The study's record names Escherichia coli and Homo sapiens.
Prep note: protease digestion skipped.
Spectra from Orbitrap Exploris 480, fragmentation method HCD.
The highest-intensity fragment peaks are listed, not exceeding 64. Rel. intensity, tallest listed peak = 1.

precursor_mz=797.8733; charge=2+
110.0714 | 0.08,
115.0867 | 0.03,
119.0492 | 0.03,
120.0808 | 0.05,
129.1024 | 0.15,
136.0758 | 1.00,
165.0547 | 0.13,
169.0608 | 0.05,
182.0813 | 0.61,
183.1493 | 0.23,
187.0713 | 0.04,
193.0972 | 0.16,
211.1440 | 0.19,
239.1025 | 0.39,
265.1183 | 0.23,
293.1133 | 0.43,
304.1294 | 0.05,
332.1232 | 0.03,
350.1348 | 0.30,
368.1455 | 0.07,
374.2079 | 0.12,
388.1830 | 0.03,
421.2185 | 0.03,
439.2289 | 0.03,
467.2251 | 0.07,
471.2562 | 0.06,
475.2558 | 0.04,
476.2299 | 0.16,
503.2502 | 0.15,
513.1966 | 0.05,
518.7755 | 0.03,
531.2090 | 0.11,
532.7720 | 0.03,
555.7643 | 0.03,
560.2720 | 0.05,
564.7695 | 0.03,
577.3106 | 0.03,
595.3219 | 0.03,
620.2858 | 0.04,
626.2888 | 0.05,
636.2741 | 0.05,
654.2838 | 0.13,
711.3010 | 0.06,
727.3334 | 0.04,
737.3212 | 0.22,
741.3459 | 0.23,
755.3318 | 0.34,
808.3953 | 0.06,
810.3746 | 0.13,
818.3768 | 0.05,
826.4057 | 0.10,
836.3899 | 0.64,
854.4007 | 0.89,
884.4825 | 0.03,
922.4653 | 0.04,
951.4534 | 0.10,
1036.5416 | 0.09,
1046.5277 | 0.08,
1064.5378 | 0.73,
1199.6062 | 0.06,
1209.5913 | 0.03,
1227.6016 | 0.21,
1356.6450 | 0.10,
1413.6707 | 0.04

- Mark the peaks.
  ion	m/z
y1 +Y	182.0813
y2 +G	239.1025
y3 +E	368.1455
y4 +Y	531.2090
y6 +PI	741.3459
b7	654.2838
b8 +T	755.3318
b9 +V	854.4007
b10 +P	951.4534
b10++	476.2299
b11 +I	1064.5378
b11++	532.7720
b12 +Y	1227.6016
b13 +E	1356.6450
b14 +G	1413.6707
y3-H2O	350.1348
y4-H2O	513.1966
y5-H2O	626.2888
b7-H2O	636.2741
b8-H2O	737.3212
b9-H2O	836.3899
b10-H2O++	467.2251
b11-H2O	1046.5277
b12-H2O	1209.5913
a8	727.3334
a9	826.4057
a11	1036.5416
a12	1199.6062
int. EG-H2O	169.0608
int. PI-CO	183.1493
int. EG	187.0713
int. PI	211.1440
int. YE-CO	265.1183
int. YE	293.1133
int. PIY	374.2079
int. VTHT	439.2289
int. PIYE	503.2502
int. PIYEG	560.2720
Imm-H	110.0714
Imm-Y	136.0758

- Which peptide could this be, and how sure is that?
  1. SGDGVTHTVPIYEGY: 99%